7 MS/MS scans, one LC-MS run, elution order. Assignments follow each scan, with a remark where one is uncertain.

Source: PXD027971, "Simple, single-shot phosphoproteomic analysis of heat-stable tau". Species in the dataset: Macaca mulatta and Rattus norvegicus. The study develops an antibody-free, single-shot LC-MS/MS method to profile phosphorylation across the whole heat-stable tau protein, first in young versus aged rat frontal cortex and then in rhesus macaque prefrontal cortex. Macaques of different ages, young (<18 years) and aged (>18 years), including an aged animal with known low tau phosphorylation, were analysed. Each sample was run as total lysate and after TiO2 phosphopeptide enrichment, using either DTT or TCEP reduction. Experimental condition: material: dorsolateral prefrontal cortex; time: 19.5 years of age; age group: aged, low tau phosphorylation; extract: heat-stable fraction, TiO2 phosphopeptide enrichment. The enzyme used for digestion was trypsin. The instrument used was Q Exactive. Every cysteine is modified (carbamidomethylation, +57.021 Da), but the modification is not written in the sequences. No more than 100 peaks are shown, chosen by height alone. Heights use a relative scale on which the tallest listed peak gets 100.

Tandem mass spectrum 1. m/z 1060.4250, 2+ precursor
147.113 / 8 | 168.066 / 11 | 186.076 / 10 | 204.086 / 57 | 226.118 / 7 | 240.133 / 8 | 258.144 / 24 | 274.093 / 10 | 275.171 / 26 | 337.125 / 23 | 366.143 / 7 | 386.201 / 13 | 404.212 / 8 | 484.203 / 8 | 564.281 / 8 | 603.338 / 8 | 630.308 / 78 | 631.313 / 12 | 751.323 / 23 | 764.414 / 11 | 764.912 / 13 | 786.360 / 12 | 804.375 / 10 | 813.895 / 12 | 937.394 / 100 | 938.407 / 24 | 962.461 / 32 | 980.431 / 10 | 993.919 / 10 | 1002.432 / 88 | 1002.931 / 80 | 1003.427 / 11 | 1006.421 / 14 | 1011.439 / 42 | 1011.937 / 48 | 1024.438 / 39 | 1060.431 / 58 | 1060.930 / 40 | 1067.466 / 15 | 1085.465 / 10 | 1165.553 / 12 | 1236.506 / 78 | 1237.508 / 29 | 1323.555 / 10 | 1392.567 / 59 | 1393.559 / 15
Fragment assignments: 937.39 -> b9, 1236.51 -> b12, 630.31 -> y5, 1392.57 -> b14-H3PO4, 1060.43 -> parent++, 1011.94 -> parent-H3PO4++ isotope, 1011.44 -> parent-H3PO4++, 1060.93 -> parent++ isotope, 1024.44 -> b10, 1237.51 -> b12 isotope, 275.17 -> y2, 258.14 -> y2-NH3, 1393.56 -> b14-H3PO4 isotope, 1006.42 -> b10-H2O, 386.20 -> y3-H2O, 786.36 -> y7-H3PO4, 631.31 -> y5 isotope, 1085.47 -> y10-H3PO4, 1323.56 -> b13, 804.38 -> b8-H2O, 404.21 -> y3, 484.20 -> PEEQ internal, 147.11 -> y1
Likeliest peptide: SVYSDRGGDSPDSS(+79.97)PEEQK [good]
Formula: C82H127N24O40P; Explained intensity: 60%; Order not shown by the fragments: S1-D9, P11-D12, P15-E16

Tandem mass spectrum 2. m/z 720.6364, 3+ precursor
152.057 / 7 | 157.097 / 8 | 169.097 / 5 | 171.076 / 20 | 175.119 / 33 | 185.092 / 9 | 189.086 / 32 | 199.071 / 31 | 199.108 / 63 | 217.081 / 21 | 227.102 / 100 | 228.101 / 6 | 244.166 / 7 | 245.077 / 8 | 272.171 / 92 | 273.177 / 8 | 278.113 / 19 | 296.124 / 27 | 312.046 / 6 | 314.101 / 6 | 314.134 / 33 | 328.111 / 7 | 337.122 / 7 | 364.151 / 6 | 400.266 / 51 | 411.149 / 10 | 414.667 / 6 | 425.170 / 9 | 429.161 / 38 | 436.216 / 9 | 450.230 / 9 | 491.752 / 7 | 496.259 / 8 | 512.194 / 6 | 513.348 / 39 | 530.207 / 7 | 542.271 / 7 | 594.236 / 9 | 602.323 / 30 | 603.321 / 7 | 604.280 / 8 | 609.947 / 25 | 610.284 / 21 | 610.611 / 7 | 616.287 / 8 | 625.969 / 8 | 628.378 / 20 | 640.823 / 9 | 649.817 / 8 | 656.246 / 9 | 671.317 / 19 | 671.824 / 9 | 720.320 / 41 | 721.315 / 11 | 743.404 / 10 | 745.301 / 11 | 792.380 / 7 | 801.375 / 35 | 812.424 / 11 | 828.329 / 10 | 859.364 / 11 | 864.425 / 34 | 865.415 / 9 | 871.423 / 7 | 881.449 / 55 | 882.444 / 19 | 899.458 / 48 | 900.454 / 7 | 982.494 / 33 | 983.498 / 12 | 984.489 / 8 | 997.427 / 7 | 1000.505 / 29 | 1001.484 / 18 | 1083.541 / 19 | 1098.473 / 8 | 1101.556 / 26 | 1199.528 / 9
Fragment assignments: 227.10 -> PE internal, 272.17 -> y2, 199.11 -> PE-CO internal, 400.27 -> y3, 899.46 -> y8-H3PO4, 513.35 -> y4, 429.16 -> PESD internal, 175.12 -> y1, 314.13 -> b3, 189.09 -> a2, 199.07 -> b2-H2O, 1000.51 -> y9-H3PO4, 296.12 -> b3-H2O, 1101.56 -> y10-H3PO4, 217.08 -> b2, 628.38 -> y5, 859.36 -> y16++, 812.42 -> y7-H3PO4, 743.40 -> y6, 185.09 -> SP internal, 1199.53 -> y10, 450.23 -> y8-H3PO4++, 425.17 -> b4-H2O, 1098.47 -> y9, 157.10 -> SP-CO internal, 273.18 -> y2 isotope, 530.21 -> b5, 900.45 -> y8-H3PO4 isotope, 997.43 -> y8, 512.19 -> b5-H2O
Likeliest peptide: ESPESDTGSATTSS(+79.97)DDIKPR [good]; else ESPESDTGSATTS(+79.97)SDDIKPR [speculative]
These differ only in where the modification sits.
Formula: C82H135N24O42P; Explained intensity: 55%; Order not shown by the fragments: E1-S2, D6-A10, S13-S14

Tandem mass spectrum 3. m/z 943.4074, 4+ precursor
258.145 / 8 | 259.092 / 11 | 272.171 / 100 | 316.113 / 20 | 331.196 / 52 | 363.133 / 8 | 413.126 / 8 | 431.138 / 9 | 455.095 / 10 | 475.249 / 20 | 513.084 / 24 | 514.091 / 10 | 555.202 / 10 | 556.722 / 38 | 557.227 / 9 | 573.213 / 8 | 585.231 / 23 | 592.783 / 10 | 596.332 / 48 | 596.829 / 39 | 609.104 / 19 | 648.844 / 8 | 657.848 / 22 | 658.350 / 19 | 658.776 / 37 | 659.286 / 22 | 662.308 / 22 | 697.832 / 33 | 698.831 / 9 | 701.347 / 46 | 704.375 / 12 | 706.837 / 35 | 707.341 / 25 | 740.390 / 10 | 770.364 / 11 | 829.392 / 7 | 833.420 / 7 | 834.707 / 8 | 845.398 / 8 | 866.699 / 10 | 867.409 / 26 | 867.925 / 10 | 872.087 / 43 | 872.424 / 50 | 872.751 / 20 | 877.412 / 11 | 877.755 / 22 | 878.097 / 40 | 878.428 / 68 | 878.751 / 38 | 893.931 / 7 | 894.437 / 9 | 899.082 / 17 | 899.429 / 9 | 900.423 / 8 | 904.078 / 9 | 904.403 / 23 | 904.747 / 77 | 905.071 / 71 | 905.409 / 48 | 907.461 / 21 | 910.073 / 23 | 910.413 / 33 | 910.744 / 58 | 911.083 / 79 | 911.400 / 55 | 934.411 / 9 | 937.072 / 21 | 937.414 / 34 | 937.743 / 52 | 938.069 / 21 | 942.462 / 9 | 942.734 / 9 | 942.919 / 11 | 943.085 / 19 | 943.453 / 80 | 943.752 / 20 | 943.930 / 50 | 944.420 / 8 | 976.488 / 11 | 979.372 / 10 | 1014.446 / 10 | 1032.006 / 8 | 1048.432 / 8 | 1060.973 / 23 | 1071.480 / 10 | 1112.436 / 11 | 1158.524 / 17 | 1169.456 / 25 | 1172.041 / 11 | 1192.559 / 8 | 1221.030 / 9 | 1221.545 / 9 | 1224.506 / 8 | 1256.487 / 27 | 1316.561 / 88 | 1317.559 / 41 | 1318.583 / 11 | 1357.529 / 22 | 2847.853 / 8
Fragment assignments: 331.20 -> y3, 701.35 -> y7, 556.72 -> y10++, 1256.49 -> y12, 1169.46 -> y11, 585.23 -> y11++, 1357.53 -> y13, 475.25 -> y5, 1112.44 -> y10, 770.36 -> y8-H3PO4, 1071.48 -> y11-H3PO4, 557.23 -> y10++ isotope, 1224.51 -> b12, 1048.43 -> y10-CH4SO, 258.15 -> b3, 363.13 -> SQM(+15.99) internal
Likeliest peptide: GLSQM(+15.99)TTSADTDVDTSKDKTESVTSGPM(+15.99)S(+79.97)PEGSPSK [good]
Formula: C147H245N40O69PS2; Explained intensity: 13%; Order not shown by the fragments: G1-S3, Q4-D12, V13-V23, P27-S29, P30-E31, G32-S33, P34-K36

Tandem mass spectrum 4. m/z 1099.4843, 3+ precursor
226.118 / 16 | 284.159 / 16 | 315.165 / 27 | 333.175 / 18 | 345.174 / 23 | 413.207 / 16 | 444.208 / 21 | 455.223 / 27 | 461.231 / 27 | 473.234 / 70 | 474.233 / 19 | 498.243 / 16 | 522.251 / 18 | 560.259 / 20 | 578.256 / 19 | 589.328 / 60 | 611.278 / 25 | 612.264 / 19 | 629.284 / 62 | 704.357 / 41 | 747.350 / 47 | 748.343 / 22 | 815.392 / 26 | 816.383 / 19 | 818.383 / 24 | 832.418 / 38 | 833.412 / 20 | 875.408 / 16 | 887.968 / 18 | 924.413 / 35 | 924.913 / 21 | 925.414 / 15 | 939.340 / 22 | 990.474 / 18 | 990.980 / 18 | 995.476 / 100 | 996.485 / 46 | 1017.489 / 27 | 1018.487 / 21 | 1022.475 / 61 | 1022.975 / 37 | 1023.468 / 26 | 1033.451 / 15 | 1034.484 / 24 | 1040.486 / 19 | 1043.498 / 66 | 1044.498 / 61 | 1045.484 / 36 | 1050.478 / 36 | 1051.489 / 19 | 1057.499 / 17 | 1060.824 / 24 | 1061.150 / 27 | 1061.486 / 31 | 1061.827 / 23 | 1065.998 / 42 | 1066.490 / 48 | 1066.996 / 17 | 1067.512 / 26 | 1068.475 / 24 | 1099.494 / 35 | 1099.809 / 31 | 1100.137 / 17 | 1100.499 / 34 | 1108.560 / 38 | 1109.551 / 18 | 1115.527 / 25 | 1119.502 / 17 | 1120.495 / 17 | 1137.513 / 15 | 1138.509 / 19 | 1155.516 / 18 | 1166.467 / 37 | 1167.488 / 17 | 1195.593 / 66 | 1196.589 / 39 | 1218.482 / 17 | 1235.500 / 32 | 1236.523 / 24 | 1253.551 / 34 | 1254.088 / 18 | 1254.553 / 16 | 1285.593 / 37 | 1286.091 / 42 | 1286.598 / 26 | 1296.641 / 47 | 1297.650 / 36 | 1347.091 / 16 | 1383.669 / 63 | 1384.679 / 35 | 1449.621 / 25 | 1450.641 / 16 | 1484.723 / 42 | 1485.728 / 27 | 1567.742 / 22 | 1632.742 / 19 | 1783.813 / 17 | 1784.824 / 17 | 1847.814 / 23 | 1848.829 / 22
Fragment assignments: 995.48 -> y8, 473.23 -> b4, 1195.59 -> y10, 1383.67 -> y12, 629.28 -> b6-H3PO4, 1022.48 -> y18++, 589.33 -> y5, 1296.64 -> y11, 996.49 -> y8 isotope, 1286.09 -> y23++ isotope, 1066.00 -> y19++, 1484.72 -> y13, 704.36 -> y6, 1196.59 -> y10 isotope, 832.42 -> y7, 1108.56 -> y9, 1166.47 -> b10, 1022.98 -> y18++ isotope, 1285.59 -> y23++, 1297.65 -> y11 isotope, 1384.68 -> y12 isotope, 924.41 -> y16++, 1235.50 -> b11-H2O, 315.17 -> y3-H2O, 461.23 -> y4, 455.22 -> b4-H2O, 1485.73 -> y13 isotope, 815.39 -> y7-NH3, 1023.47 -> y18++ 2nd isotope, 1286.60 -> y23++ 2nd isotope, 1449.62 -> b13, 1115.53 -> y20++, 1068.48 -> b10-H3PO4, 345.17 -> b3, 1847.81 -> y16, 939.34 -> b8, 1848.83 -> y16 isotope, 444.21 -> y4-NH3, 924.91 -> y16++ isotope, 560.26 -> b5, 578.26 -> b11-H3PO4++, 474.23 -> b4 isotope, 816.38 -> y14++, 1155.52 -> b11-H3PO4, 990.98 -> y18-CH4SO++ isotope, 990.47 -> y18-CH4SO++, 333.18 -> y3, 284.16 -> VSP internal, 498.24 -> y8++, 925.41 -> y16++ 2nd isotope
Likeliest peptide: SEKQSS(+79.97)PDQVSPVSEM(+15.99)TSTSLYQDKQEGK [good]
Formula: C132H215N36O58PS; Explained intensity: 58%; Order not shown by the fragments: S1-K3, P7-D8, P12-V13, S14-E15, E27-K29

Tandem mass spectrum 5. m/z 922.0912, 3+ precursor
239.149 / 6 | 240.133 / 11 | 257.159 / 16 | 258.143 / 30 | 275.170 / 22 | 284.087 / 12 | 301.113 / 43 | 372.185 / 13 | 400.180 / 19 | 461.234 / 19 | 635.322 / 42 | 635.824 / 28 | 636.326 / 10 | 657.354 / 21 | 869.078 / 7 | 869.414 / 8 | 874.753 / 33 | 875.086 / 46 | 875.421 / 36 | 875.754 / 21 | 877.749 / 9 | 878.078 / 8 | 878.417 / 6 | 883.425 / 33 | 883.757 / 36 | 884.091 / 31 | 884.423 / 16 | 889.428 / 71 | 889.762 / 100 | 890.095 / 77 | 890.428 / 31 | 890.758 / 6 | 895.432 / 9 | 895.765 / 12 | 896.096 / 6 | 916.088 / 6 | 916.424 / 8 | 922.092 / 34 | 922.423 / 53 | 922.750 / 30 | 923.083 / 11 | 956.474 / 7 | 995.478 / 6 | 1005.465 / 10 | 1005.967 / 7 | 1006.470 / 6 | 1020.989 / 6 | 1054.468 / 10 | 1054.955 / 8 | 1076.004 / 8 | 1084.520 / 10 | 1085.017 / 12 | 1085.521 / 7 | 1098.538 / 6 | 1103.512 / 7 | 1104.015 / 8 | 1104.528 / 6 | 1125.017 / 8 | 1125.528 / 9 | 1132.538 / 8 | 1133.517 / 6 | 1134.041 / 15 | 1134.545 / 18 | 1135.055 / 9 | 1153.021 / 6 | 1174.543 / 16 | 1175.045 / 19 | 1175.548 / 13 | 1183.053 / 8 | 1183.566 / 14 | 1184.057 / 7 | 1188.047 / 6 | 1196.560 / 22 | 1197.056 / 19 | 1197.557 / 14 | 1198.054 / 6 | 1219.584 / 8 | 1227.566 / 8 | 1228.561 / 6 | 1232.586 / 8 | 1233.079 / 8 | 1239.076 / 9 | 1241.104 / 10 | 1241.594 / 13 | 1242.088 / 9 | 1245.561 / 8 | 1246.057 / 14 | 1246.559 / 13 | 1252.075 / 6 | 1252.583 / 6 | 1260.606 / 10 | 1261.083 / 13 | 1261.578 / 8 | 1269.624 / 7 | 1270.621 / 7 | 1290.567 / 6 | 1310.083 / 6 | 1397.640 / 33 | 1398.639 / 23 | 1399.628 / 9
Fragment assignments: 889.76 -> parent-H3PO4+++ isotope, 890.10 -> parent-H3PO4+++ 2nd isotope, 889.43 -> parent-H3PO4+++, 922.42 -> parent+++ isotope, 301.11 -> b3, 635.32 -> y11++, 922.09 -> parent+++, 1397.64 -> b12-H3PO4, 890.43 -> parent-H3PO4+++ 3rd isotope, 922.75 -> parent+++ 2nd isotope, 258.14 -> y2-NH3, 635.82 -> y11++ isotope, 1398.64 -> b12-H3PO4 isotope, 275.17 -> y2, 1196.56 -> b21-H3PO4++, 657.35 -> y6, 1197.06 -> b21-H3PO4++ isotope, 400.18 -> b4, 1175.05 -> y19-NH3++ isotope, 461.23 -> y4, 1134.55 -> y19-H3PO4++ isotope, 1174.54 -> y19-NH3++, 257.16 -> y2-H2O, 1134.04 -> y19-H3PO4++, 1197.56 -> b21-H3PO4++ 2nd isotope, 1246.06 -> b21++ isotope, 1175.55 -> y19-NH3++ 2nd isotope, 372.19 -> a4, 1246.56 -> b21++ 2nd isotope, 1085.02 -> y18-H3PO4++ isotope, 284.09 -> b3-NH3, 923.08 -> parent+++ 3rd isotope, 1054.47 -> b17++, 636.33 -> y11++ 2nd isotope, 1241.10 -> y21-H3PO4++, 1084.52 -> y18-H3PO4++, 1005.47 -> b17-H3PO4++, 1260.61 -> b22-H3PO4++, 1135.06 -> y19-H3PO4++ 2nd isotope, 1125.53 -> y18-NH3++ isotope, 1104.02 -> b19-H3PO4++ isotope, 1183.05 -> y19++, 1233.08 -> y20++ isotope, 1227.57 -> b10, 1245.56 -> b21++, 916.42 -> parent-H2O+++ isotope, 1125.02 -> y18-NH3++, 1232.59 -> y20++, 1085.52 -> y18-H3PO4++ 2nd isotope, 1269.62 -> y11, 1005.97 -> b17-H3PO4++ isotope, 1270.62 -> y11 isotope, 1103.51 -> b19-H3PO4++, 1098.54 -> b9, 916.09 -> parent-H2O+++, 1006.47 -> b17-H3PO4++ 2nd isotope, 1133.52 -> y18++, 1198.05 -> b21-H3PO4++ 3rd isotope, 1228.56 -> b10 isotope
Likeliest peptide: GQDVVQEWRETS(+79.97)PTREEPVGEQK [fair]; else GQDVVQEWRET(+79.97)SPTREEPVGEQK [speculative]
These differ only in where the modification sits.

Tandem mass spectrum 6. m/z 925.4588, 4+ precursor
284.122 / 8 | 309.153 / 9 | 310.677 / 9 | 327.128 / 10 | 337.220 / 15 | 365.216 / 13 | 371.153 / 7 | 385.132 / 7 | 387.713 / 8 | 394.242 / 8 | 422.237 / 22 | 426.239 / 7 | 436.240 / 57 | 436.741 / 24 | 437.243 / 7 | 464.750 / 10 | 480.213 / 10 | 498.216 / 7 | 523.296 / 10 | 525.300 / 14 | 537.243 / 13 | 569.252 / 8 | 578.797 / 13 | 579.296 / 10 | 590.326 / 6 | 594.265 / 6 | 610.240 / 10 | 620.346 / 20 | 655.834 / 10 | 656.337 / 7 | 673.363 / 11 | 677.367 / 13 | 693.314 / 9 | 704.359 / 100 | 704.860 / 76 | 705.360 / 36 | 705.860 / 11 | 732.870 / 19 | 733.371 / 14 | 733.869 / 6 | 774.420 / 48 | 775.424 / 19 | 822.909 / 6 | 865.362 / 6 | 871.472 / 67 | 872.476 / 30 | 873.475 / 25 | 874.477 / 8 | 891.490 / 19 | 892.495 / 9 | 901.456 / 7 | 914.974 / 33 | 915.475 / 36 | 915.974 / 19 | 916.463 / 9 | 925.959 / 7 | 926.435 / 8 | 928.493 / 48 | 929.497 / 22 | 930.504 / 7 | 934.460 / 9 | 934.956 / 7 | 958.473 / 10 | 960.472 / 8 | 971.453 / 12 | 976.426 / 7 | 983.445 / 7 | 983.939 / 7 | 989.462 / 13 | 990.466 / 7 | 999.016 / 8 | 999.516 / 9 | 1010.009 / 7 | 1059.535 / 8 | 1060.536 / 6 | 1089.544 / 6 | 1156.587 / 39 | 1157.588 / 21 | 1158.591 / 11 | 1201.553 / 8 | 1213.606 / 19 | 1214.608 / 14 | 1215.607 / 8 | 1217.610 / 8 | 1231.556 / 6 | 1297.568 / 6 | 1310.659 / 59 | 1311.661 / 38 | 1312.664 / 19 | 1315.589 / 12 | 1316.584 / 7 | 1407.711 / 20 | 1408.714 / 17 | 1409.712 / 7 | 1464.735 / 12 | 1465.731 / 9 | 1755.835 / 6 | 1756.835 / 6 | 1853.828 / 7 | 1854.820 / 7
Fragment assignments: nothing assigned
Likeliest peptide: unassigned

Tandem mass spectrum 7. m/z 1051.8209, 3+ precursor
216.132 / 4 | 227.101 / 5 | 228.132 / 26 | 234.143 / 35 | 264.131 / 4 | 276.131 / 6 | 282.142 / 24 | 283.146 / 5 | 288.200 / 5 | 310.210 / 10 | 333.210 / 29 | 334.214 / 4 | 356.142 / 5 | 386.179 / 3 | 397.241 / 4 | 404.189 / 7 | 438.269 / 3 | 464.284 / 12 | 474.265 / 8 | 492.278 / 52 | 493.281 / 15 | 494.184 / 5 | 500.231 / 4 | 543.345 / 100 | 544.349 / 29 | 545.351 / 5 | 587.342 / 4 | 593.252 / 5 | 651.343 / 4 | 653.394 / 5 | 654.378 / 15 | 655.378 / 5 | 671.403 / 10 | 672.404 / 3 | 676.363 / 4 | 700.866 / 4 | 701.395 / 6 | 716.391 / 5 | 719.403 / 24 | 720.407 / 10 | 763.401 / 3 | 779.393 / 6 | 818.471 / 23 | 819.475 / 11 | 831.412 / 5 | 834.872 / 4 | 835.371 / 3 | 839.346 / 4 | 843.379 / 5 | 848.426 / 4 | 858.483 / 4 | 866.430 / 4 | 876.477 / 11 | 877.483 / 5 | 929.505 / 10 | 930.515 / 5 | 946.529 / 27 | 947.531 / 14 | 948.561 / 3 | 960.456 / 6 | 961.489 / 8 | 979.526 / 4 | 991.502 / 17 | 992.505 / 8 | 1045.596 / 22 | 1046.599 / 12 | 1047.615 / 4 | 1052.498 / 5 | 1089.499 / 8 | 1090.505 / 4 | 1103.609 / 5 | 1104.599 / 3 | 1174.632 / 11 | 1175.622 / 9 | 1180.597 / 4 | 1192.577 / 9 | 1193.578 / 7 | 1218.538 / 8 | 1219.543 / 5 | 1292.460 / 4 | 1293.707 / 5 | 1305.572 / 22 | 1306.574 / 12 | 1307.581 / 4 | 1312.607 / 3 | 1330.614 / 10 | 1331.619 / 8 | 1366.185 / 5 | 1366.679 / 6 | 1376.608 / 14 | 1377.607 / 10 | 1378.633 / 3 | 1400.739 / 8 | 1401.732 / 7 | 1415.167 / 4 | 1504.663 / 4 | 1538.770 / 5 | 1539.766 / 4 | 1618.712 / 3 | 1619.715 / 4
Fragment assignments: 543.35 -> y5, 492.28 -> PPSPL internal, 234.14 -> y2, 544.35 -> y5 isotope, 333.21 -> y3, 946.53 -> y8, 228.13 -> b2, 719.40 -> b7, 282.14 -> PPS internal, 818.47 -> y7, 1045.60 -> y9, 654.38 -> y6-NH3, 493.28 -> PPSPL internal isotope, 947.53 -> y8 isotope, 1046.60 -> y9 isotope, 1174.63 -> y10, 819.48 -> y7 isotope, 671.40 -> y6, 310.21 -> PIV internal, 720.41 -> b7 isotope, 929.51 -> y8-NH3, 1400.74 -> y12, 1401.73 -> y12 isotope, 404.19 -> QFQ internal, 276.13 -> QF internal, 701.40 -> b7-H2O, 356.14 -> PEE internal, 655.38 -> y6-NH3 isotope, 653.39 -> y6-H2O, 227.10 -> PE internal, 1103.61 -> b11, 930.52 -> y8-NH3 isotope, 545.35 -> y5 2nd isotope, 283.15 -> PPS internal isotope, 216.13 -> y2-H2O, 334.21 -> y3 isotope, 500.23 -> PSSID internal, 397.24 -> PIVS internal, 264.13 -> PPS-H2O internal, 700.87 -> y12++, 672.40 -> y6 isotope, 438.27 -> QPIV internal
Likeliest peptide: VQPPSPLPSSIDSNS(+79.97)S(+79.97)PEEVQFQPIVSK [speculative]; else VQPPSPLPSSIDS(+79.97)NSS(+79.97)PEEVQFQPIVSK [speculative]; else VQPPSPLPSSIDS(+79.97)NS(+79.97)SPEEVQFQPIVSK [speculative]; else VQPPSPLPSS(+79.97)IDSNSS(+79.97)PEEVQFQPIVSK [speculative]
These differ only in where the modification sits.
Probable co-eluting peptide: IAESHLQSISNLNENQASEEEDELGELR [z=3] - 288.20 -> y2, 474.27 -> y4, 587.34 -> y5, 651.34 -> b6, 716.39 -> y6, 779.39 -> b7, 831.41 -> y7, 866.43 -> b8, 960.46 -> y8, 1089.50 -> y9, 1218.54 -> y10, 1305.57 -> y11, 1376.61 -> y12, 1504.66 -> y13, 1618.71 -> y14